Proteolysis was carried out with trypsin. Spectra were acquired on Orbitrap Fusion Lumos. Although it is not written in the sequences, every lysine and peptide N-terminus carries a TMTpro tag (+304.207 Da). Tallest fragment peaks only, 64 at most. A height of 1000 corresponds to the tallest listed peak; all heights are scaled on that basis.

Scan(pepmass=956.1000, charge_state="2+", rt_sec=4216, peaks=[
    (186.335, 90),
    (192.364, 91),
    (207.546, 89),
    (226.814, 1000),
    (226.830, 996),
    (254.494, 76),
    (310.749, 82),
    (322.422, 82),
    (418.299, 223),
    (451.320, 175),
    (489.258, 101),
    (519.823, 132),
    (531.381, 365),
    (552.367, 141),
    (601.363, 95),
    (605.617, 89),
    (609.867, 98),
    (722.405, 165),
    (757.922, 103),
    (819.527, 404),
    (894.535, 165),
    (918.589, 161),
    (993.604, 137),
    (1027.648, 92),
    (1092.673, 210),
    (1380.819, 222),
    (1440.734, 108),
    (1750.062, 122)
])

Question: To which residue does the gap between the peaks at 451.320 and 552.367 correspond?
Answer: Subtraction gives 101.047, which matches the residue mass of threonine (T) (101.048).

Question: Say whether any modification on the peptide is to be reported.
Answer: No, there is none to report.

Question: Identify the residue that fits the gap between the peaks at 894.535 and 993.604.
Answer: The step is 99.069; valine (V) has residue mass 99.068 and matches it.

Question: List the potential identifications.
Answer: ILPEHVVPAVTK
Confidence: firm, 99%

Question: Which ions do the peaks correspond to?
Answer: 451.320 is y1, 552.367 is y2, 819.527 is y5, 918.589 is y6, 1380.819 is y10, 418.299 is b1, 531.381 is b2, 894.535 is b5, 993.604 is b6, 1092.673 is b7

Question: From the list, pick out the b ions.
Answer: b1, b2, b5, b6 and b7.